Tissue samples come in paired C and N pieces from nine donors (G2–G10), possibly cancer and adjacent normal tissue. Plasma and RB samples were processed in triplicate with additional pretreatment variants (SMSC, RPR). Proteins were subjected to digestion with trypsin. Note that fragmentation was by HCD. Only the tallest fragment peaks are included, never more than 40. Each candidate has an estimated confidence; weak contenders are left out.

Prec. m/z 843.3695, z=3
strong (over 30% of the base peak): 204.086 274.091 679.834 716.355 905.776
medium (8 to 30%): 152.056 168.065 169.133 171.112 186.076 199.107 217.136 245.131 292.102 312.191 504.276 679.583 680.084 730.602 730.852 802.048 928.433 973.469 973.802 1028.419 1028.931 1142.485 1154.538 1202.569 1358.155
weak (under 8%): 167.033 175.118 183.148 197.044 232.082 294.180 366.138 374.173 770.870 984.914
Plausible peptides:
* IMEVSC[+57.0215]GQAESSEKPNAEDMTSK (0.60)
Neutral mass: 2527.087 Da
Peak labels: a2 at 217.136, b2 at 245.131, b3 at 374.173, y18²⁺ at 984.914, y21²⁺ at 1142.485